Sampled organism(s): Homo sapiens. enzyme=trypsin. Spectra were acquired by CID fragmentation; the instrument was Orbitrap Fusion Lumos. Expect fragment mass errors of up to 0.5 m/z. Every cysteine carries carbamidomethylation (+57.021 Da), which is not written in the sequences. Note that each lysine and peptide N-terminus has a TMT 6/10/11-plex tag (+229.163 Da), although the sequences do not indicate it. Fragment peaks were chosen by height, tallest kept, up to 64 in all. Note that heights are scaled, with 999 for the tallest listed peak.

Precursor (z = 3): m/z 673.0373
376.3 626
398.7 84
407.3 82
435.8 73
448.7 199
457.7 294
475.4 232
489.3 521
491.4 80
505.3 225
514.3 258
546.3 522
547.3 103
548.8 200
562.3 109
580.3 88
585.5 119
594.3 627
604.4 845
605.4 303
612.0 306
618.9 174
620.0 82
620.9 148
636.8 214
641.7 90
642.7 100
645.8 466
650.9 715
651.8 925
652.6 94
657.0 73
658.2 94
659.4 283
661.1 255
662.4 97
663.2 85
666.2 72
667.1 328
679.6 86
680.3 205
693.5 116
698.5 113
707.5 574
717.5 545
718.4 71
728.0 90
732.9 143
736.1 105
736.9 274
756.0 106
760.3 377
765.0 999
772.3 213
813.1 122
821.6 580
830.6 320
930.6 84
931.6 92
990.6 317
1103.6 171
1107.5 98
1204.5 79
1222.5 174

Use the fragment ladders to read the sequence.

At charge 3+, a precursor m/z of 673.0373 gives a neutral mass of 2016.090 Da.

In the y series, reading runs from the C-terminus and begins at water plus a proton (19.018):
y1 376.3: +357.3 = K(+229.16)
y2 489.3: +113.0 = L/I
y3 604.4: +115.1 = D
y4 717.5: +113.1 = L/I
y5 830.6: +113.1 = L/I
y6 990.6: +160.0 = C(+57.02)
y7 1103.6: +113.0 = L/I
y8 1204.5: +100.9 = T
Delta mass, final y ion to intact peptide (MH+): 812.6 = residues not identified by this step

Partial sequence: (812.6 Da)TLCLLDLK. Mass does not tell L from I, so L stands for either.

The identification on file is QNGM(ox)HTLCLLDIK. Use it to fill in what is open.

(tmt)-QNGM(ox)H accounts for the 812.6 gap (calc. 812.380).
The peptide's calculated mass is 2016.090 Da.

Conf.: near certain, 99%
Explained peaks:
* 376.3 = y1+
* 407.3 = b5++
* 448.7 = b6-H2O++
* 457.7 = b6++
* 489.3 = y2+
* 505.3 = b7-H2O++
* 514.3 = b7++
* 585.5 = b8-H2O++
* 594.3 = b8++
* 604.4 = y3+
* 605.4 = y3+ isotope
* 650.9 = b9++
* 667.1 = parent-H2O+++
* 698.5 = b10-H2O++
* 707.5 = b10++
* 717.5 = y4+
* 718.4 = y4+ isotope
* 736.1 = y10-H2O++
* 756.0 = b11-H2O++
* 765.0 = b11++
* 821.6 = b12++
* 830.6 = y5+
* 990.6 = y6+
* 1103.6 = y7+
* 1204.5 = y8+